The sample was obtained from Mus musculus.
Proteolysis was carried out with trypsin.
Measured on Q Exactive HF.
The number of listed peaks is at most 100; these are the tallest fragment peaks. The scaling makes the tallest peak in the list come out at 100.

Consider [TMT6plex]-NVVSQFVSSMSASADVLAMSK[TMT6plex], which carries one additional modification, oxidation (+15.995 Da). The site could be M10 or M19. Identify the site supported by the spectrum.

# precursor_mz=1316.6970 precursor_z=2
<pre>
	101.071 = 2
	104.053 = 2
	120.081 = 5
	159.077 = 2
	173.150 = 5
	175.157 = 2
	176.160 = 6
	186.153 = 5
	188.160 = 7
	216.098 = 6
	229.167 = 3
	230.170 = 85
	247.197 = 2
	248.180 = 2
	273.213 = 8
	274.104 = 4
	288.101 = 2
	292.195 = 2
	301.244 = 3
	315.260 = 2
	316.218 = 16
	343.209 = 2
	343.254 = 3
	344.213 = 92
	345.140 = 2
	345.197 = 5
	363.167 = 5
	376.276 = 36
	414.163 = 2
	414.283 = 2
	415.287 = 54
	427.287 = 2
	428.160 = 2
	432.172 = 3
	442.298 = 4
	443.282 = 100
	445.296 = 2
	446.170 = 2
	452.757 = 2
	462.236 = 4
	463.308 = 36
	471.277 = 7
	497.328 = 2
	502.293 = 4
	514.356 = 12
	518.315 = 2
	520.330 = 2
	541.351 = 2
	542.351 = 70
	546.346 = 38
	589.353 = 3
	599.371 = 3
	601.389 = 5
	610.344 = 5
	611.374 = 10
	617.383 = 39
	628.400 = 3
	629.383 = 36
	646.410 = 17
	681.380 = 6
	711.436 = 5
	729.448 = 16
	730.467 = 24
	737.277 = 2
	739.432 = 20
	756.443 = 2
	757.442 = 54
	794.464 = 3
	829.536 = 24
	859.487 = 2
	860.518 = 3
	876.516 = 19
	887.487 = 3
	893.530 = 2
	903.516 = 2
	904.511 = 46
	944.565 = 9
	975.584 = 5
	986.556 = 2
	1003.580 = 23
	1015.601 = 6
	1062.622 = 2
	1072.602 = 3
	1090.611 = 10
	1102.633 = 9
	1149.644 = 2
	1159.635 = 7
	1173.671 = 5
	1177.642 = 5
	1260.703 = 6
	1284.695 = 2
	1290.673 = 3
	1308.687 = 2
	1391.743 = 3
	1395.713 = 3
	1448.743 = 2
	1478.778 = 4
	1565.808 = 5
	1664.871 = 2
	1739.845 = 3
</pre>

Modified at M19: [TMT6plex]-NVVSQFVSSMSASADVLAM[Oxidation]SK[TMT6plex]. The ion evidence from y3 at 610.344, y4 at 681.380 and y5 at 794.464 matches a modified M19 and not a modification on M10.

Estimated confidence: firm, 99%
Ions assigned: 376.276 y1 | 463.308 y2 | 610.344 y3 | 681.380 y4 | 794.464 y5 | 893.530 y6 | 344.213 b1 | 443.282 b2 | 542.351 b3 | 629.383 b4 | 757.442 b5 | 904.511 b6 | 1003.580 b7 | 1090.611 b8 | 1177.642 b9 | 1308.687 b10 | 1395.713 b11 | 1739.845 b15 | 445.296 y2-H2O | 546.346 y3-CH4SO | 617.383 y4-CH4SO | 730.467 y5-CH4SO | 829.536 y6-CH4SO | 944.565 y7-CH4SO | 1015.601 y8-CH4SO | 1102.633 y9-CH4SO | 1173.671 y10-CH4SO | 1260.703 y11-CH4SO | 1391.743 y12-CH4SO | 1478.778 y13-CH4SO | 1565.808 y14-CH4SO | 1664.871 y15-CH4SO | 611.374 b4-H2O | 739.432 b5-H2O | 887.487 b6-NH3 | 986.556 b7-NH3 | 1072.602 b8-H2O | 1159.635 b9-H2O | 1290.673 b10-H2O | 1448.743 b12-H2O | 316.218 a1 | 415.287 a2 | 514.356 a3 | 601.389 a4 | 729.448 a5 | 876.516 a6 | 975.584 a7 | 1062.622 a8 | 1149.644 a9 | 1284.695 prec-CH4SO 2+ | 159.077 internal-SA | 216.098 internal-SQ | 274.104 internal-SAD | 345.140 internal-ASAD | 363.167 internal-SQF | 462.236 internal-VSQF | 101.071 immonium Q | 104.053 immonium M | 120.081 immonium F | 230.170 intact tag